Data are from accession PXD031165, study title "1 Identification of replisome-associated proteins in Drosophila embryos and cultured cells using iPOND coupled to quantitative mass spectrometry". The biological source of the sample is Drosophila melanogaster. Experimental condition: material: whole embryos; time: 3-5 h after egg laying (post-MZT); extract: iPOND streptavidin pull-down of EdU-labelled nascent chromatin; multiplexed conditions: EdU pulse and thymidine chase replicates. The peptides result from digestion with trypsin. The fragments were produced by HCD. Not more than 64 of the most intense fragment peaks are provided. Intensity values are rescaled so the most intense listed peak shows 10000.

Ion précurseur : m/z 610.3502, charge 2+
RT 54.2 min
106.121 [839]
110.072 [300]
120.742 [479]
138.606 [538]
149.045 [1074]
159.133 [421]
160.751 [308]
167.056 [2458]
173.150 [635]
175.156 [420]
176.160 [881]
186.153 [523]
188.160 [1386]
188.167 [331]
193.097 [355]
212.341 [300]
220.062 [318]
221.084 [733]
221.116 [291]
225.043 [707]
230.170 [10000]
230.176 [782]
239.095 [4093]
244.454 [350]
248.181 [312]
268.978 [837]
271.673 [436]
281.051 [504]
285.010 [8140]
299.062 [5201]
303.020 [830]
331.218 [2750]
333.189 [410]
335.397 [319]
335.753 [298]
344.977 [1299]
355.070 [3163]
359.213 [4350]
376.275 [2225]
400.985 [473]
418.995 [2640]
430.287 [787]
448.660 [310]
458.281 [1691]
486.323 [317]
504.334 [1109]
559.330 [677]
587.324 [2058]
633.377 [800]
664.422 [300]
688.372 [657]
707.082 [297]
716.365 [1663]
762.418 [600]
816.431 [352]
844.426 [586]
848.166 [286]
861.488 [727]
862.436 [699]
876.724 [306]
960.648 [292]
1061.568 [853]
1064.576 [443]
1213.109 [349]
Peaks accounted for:
mz,ion
376.275,y1+ +K(tmt)
633.377,y4+ +DAA
762.418,y5+ +E
861.488,y6+ +V
359.213,b1+ +(tmt)-E
458.281,b2+ +V
587.324,b3+ +E
844.426,b6+ +DAA
331.218,a1+
430.287,a2+
559.330,a3+
816.431,a6+
230.170,intact tag
What it could be: {"(tmt)-EVEDAAK(tmt)": 0.90}
Modifications: a TMT 6/10/11-plex tag on the N-terminus and a TMT 6/10/11-plex tag on K7
Molecular formula: C47[13C]8H92N10[15N]2O18
Precursor error: -0.3 ppm
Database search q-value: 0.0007
Order not shown by the fragments: D4-A6